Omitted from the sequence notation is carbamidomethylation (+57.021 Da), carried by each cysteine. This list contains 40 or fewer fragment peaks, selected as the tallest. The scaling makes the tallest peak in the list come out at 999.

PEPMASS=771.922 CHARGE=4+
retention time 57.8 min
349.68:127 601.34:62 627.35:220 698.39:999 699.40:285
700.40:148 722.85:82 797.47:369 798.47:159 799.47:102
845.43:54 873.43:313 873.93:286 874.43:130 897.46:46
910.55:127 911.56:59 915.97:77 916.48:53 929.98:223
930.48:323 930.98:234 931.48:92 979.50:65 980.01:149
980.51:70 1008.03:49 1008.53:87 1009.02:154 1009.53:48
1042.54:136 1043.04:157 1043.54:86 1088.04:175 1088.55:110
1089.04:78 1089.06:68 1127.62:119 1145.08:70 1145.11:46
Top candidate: YRQGEIINGRWAMLGIVGCIVPELLAR - good, 90%
Modified residues: only the fixed ones | Monoisotopic mass: 3083.6525 Da | Matched intensity: 57% | Backbone bonds with an ion: 10 of 26 | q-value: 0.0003 | Protein: Chloroplast light-harvesting complex II protein Lhcbm3 (A4QPH9) | Location: 149-175 | Neutral mass: 3083.659 Da
Annotated peaks:
- 601.34: y5
- 698.39: y6
- 349.68: y6(2+)
- 797.47: y7
- 910.55: y8
- 1127.62: y10
- 722.85: b12(2+)
- 845.43: b14(2+)
- 873.43: b15(2+)
- 930.48: b16(2+)
- 980.01: b17(2+)
- 1008.53: b18(2+)
- 1088.04: b19(2+)
- 1145.08: b20(2+)
- 699.40: y6 13C
- 798.47: y7 13C
- 911.56: y8 13C

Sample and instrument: The material is from Euglena gracilis. The sample: strain: NIES-48; material: cells; treatment: aerobic; medium: nitrogen-free modified Cramer-Myers medium pH 3.5; extract: K-epsilon-GG ubiquitin remnant peptide enrichment; method: timsTOF HT, 60 min gradient, DDA. The digesting enzyme was trypsin. Low-resolution MS/MS; allow 0.5 m/z on fragment masses.